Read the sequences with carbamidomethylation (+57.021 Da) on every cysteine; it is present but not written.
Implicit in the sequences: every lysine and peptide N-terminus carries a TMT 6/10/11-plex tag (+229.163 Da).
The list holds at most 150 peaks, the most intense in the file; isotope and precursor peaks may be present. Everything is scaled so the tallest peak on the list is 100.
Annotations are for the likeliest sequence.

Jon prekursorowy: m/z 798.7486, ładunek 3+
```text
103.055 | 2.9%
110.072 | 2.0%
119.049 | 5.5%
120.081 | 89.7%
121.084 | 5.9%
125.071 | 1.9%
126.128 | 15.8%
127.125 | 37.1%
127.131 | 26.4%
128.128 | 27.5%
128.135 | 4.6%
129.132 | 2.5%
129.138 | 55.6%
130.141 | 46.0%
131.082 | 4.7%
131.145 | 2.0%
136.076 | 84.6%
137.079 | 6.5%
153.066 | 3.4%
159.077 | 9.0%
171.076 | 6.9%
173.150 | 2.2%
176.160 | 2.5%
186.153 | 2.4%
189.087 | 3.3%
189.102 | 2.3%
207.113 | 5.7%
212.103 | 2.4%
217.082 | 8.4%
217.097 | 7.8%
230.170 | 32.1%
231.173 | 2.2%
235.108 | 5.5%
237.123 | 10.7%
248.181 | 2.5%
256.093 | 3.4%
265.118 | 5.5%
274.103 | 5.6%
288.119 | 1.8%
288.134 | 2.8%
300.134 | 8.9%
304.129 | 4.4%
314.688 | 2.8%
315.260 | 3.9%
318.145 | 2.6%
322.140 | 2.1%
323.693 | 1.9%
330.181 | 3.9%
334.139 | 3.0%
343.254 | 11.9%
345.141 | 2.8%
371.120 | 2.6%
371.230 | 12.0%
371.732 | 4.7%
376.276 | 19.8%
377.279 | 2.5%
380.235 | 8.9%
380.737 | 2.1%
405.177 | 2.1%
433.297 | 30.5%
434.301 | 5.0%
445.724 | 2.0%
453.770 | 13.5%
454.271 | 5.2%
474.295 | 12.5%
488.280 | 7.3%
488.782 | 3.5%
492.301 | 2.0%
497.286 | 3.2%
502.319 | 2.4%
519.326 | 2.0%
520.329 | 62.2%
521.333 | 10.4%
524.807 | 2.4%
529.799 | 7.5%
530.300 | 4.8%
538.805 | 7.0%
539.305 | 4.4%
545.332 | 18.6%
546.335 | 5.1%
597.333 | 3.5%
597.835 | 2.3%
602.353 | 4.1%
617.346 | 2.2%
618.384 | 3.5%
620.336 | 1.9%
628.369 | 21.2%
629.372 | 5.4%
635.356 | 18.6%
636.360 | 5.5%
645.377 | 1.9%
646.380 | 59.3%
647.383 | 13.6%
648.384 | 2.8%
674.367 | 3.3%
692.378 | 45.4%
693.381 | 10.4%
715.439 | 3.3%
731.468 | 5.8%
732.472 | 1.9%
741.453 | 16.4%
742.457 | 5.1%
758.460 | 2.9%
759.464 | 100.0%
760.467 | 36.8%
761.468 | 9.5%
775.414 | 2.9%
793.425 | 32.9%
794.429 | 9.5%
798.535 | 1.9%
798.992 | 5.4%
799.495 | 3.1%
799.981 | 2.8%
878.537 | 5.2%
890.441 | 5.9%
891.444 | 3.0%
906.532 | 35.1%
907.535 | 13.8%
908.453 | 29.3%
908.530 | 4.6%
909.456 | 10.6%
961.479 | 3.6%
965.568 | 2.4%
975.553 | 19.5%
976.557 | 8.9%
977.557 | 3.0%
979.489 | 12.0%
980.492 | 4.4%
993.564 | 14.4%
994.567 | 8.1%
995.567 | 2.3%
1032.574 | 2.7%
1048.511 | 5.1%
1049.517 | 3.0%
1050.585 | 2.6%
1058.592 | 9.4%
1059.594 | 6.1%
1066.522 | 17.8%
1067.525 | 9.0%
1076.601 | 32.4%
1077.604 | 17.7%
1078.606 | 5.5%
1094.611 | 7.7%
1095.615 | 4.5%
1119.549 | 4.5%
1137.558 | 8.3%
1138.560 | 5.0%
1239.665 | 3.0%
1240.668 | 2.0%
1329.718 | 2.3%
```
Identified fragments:
m/z 376.276: y1 +K
m/z 433.297: y2 +G
m/z 520.329: y3 +S
m/z 635.356: y4 +D
m/z 692.378: y5 +G
m/z 793.425: y6 +T
m/z 908.453: y7 +D
m/z 979.489: y8 +A
m/z 1066.522: y9 +S
m/z 1137.558: y10 +A
m/z 343.254: b1 +L
m/z 474.295: b2 +M
m/z 545.332: b3 +A
m/z 646.380: b4 +T
m/z 759.464: b5 +L
m/z 906.532: b6 +F
m/z 993.564: b7 +S
m/z 1094.611: b8 +T
m/z 502.319: y3-H2O
m/z 617.346: y4-H2O
m/z 674.367: y5-H2O
m/z 775.414: y6-H2O
m/z 890.441: y7-H2O
m/z 445.724: y7-H2O++
m/z 961.479: y8-H2O
m/z 1048.511: y9-H2O
m/z 1119.549: y10-H2O
m/z 628.369: b4-H2O
m/z 741.453: b5-H2O
m/z 975.553: b7-H2O
m/z 1076.601: b8-H2O
m/z 1239.665: b9-H2O
m/z 315.260: a1
m/z 618.384: a4
m/z 731.468: a5
m/z 878.537: a6
m/z 965.568: a7
m/z 131.082: internal AS-CO
m/z 159.077: internal AS
m/z 171.076: internal ST-H2O
m/z 189.087: internal ST
m/z 207.113: internal FS-CO
m/z 217.082: internal DT
m/z 217.097: internal FS-H2O
m/z 235.108: internal FS
m/z 237.123: internal TY-CO
m/z 256.093: internal SAD-H2O
m/z 265.118: internal TY
m/z 274.103: internal SAD
m/z 288.119: internal ADT
m/z 304.129: internal YAS-H2O
m/z 322.140: internal YAS
m/z 345.141: internal ASAD
m/z 120.081: imm F
m/z 136.076: imm Y
m/z 230.170: cleaved tag
m/z 126.128: reporter
m/z 127.125: reporter
m/z 127.131: reporter
m/z 128.128: reporter
m/z 128.135: reporter
m/z 129.132: reporter
m/z 129.138: reporter
m/z 130.141: reporter
m/z 131.145: reporter
m/z 121.084: imm F isotope
m/z 137.079: imm Y isotope
m/z 231.173: cleaved tag isotope
m/z 377.279: y1 isotope
m/z 434.301: y2 isotope
m/z 521.333: y3 isotope
m/z 546.335: b3 isotope
m/z 629.372: b4-H2O isotope
m/z 636.360: y4 isotope
m/z 647.383: b4 isotope
m/z 648.384: b4 2nd isotope
m/z 693.381: y5 isotope
m/z 732.472: a5 isotope
m/z 742.457: b5-H2O isotope
m/z 760.467: b5 isotope
m/z 761.468: b5 2nd isotope
m/z 794.429: y6 isotope
m/z 891.444: y7-H2O isotope
m/z 907.535: b6 isotope
m/z 908.530: b6 2nd isotope
m/z 909.456: y7 isotope
m/z 976.557: b7-H2O isotope
m/z 977.557: b7-H2O 2nd isotope
m/z 980.492: y8 isotope
m/z 994.567: b7 isotope
m/z 995.567: b7 2nd isotope
m/z 1049.517: y9-H2O isotope
m/z 1067.525: y9 isotope
m/z 1077.604: b8-H2O isotope
m/z 1078.606: b8-H2O 2nd isotope
m/z 1095.615: b8 isotope
m/z 1138.560: y10 isotope
m/z 1240.668: b9-H2O isotope
Sequences that fit:
1. LMATLFSTYASADTGDSGK: very high
Modified residues: only the fixed ones | Chemical formula: C99[13C]8H170N22[15N]2O35S | Monoisotopic mass: 2393.2190 Da | Precursor error: +2.1 ppm | Backbone bonds with an ion: 18 of 18 | From protein: Myosin-6 (Myh6, Q02566) | Residues: 617-635 | Measured neutral mass: 2393.224 Da

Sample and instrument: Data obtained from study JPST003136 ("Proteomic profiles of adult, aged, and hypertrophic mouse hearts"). The sample material stems from Mus musculus. Recorded for this sample: strain: C57BL/6J; material: heart left ventricle. The proteins underwent trypsin digestion. The instrument was Q Exactive, and the fragmentation method was HCD.